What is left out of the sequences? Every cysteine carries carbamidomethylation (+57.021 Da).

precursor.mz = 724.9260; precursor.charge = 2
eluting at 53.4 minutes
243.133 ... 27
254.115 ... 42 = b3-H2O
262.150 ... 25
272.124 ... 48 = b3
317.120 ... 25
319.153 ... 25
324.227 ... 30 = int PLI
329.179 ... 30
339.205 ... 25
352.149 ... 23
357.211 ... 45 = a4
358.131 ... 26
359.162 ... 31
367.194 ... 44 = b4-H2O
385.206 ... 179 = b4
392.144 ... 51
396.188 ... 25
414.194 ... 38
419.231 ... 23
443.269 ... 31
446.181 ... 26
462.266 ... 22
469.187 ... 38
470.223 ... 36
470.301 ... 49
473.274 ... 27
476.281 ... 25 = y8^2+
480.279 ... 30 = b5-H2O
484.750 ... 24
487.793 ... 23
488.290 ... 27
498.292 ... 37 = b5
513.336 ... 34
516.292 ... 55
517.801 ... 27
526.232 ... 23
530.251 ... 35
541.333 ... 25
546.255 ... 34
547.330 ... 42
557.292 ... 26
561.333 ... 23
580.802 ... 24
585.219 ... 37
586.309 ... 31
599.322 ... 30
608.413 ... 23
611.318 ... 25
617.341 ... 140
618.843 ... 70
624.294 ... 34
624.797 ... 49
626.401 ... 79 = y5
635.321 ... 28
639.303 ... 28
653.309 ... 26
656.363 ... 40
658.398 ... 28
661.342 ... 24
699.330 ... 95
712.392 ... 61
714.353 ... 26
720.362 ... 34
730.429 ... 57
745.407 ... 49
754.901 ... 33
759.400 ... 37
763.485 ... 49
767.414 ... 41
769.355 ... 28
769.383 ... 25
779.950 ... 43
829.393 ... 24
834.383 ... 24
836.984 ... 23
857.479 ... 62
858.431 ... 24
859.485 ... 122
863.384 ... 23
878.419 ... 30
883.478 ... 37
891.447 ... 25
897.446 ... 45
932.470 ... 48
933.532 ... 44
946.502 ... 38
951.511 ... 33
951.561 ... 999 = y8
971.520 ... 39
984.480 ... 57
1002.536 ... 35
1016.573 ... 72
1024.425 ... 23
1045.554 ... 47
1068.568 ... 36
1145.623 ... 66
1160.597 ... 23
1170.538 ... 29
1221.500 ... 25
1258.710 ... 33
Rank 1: SSPLIPVEPLIQR [leaning]
Precursor neutral mass: 1447.837 Da

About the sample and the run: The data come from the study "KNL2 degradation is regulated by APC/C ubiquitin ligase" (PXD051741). Organism: Arabidopsis thaliana. Sample conditions: extract: IgG bead affinity purification, in-gel tryptic digest. Proteolytic enzyme: trypsin. Instrument for these spectra: maXis.